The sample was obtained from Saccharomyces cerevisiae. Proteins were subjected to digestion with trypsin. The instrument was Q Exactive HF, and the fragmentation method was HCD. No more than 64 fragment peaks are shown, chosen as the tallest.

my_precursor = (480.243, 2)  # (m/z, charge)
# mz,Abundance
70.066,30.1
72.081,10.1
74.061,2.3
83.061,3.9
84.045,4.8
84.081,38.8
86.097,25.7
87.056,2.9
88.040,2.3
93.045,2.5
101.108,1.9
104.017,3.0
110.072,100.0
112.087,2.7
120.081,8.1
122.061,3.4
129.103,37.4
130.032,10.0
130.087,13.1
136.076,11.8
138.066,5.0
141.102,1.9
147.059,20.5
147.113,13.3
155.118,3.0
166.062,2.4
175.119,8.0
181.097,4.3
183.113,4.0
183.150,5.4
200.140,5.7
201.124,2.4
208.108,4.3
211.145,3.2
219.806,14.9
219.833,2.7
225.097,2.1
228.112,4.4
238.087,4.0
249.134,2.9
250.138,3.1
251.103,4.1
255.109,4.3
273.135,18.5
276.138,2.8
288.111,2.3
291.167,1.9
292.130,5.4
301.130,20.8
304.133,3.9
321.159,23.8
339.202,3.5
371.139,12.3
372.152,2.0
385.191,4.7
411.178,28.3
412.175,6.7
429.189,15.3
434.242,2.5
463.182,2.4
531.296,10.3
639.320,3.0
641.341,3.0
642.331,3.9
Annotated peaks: 147.113 [y1 +K], 321.159 [y2 +C[Propionamide]], 434.242 [y3 +L], 531.296 [y4 +P], 301.130 [b2 +HY], 429.189 [b3 +Q], 639.320 [b5 +PL], 129.103 [y1-H2O], 130.087 [y1-NH3], 304.133 [y2-NH3], 642.331 [y5-NH3], 411.178 [b3-H2O], 255.109 [b4-NH3^2], 273.135 [a2], 183.150 [int(PL-CO)], 211.145 [int(PL)], 292.130 [int(YQ)], 339.202 [int(QPL)], 385.191 [int(PLC[Propionamide])], 70.066 [imm. P], 84.045 [imm. Q-NH3], 84.081 [imm. K-NH3], 86.097 [imm. L/I], 101.108 [imm. K], 110.072 [imm. H], 136.076 [imm. Y]
Interpretation: HYQPLC[Propionamide]K (0.90)
Share of listed intensity explained: 70%; Backbone bonds with an ion: 5 of 6; From protein: Acetyl-CoA carboxylase (ACC1, Q00955); Position in protein: 988-994; Protein's organism: Saccharomyces cerevisiae; Residues the ladder does not order: H1-Y2